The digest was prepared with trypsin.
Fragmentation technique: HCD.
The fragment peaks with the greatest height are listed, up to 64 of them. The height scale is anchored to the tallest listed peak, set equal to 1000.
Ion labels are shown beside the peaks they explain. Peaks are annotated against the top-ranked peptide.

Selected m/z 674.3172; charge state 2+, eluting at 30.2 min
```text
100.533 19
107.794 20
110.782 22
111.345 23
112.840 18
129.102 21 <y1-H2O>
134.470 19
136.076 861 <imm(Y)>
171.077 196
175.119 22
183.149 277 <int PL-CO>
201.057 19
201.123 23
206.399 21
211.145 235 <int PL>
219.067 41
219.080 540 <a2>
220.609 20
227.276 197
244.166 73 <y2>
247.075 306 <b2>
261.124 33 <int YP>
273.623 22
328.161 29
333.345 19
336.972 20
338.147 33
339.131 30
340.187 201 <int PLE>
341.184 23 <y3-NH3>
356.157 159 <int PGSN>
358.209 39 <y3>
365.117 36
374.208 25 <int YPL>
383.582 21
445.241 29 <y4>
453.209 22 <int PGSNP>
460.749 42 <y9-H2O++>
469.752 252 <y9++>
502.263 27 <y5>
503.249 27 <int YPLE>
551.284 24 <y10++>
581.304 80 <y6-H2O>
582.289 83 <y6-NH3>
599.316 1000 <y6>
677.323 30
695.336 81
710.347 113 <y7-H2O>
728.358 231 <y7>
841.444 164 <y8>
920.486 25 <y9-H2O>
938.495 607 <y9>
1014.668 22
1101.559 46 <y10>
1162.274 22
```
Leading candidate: DMYPLEPGSNPK
Confidence: very high, 99%
Chemical formula: C59H90N14O20S
Theoretical neutral mass: 1346.6177 Da
Bonds covered: 9 of 11
Observed mass: 1346.620 Da
Termini: one end was not made by the enzyme